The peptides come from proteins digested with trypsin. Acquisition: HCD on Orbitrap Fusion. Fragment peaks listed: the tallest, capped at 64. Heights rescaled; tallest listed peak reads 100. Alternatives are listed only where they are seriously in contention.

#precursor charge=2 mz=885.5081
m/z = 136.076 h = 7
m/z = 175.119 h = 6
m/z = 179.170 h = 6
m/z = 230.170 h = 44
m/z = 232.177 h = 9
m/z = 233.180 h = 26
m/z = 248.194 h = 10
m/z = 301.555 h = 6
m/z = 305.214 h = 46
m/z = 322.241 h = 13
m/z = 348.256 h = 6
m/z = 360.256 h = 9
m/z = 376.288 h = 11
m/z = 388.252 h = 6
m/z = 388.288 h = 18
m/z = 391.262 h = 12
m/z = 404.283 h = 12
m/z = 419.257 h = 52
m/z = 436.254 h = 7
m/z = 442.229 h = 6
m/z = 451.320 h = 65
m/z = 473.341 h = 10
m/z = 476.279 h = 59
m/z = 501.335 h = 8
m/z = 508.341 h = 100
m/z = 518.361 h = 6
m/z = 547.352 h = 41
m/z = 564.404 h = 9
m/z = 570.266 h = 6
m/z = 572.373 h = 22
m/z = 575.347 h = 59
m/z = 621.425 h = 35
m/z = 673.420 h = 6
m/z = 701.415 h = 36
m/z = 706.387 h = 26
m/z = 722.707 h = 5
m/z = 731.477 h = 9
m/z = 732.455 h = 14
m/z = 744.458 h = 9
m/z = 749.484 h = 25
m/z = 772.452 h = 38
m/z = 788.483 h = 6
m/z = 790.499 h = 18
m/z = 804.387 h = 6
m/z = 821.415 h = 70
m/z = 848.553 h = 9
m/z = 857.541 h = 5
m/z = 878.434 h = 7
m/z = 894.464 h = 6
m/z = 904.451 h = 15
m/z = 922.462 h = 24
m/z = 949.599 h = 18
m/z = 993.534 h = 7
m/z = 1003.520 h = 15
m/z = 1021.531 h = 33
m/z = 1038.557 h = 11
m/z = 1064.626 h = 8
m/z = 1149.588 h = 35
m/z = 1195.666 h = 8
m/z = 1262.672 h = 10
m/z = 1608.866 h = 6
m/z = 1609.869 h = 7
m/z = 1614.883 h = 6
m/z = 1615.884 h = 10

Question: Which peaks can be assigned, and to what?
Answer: 451.320 [y1+ +K(+304.21)], 508.341 [y2+ +G], 621.425 [y3+ +I], 749.484 [y4+ +Q], 848.553 [y5+ +V], 949.599 [y6+ +T], 1064.626 [y7+ +D], 1195.666 [y8+ +M], 419.257 [b1+ +(+304.21)-N], 476.279 [b2+ +G], 575.347 [b3+ +V], 706.387 [b4+ +M], 821.415 [b5+ +D], 922.462 [b6+ +T], 1021.531 [b7+ +V], 1149.588 [b8+ +Q], 1262.672 [b9+ +I], 731.477 [y4-H2O+], 732.455 [y4-NH3+], 804.387 [b5-NH3+], 904.451 [b6-H2O+], 1003.520 [b7-H2O+], 391.262 [a1+], 547.352 [a3+], 894.464 [a6+], 993.534 [a7+], 305.214 [intact tag]

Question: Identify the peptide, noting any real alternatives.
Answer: (+304.21)-NGVMDTVQIGK(+304.21) - 99%

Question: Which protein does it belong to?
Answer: MICOS complex subunit (Apool, A6IV95), residues 88 to 98; it is shared, with other genes numbering 1.

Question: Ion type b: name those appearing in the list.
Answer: b1, b2, b3, b4, b5, b6, b7, b8 and b9.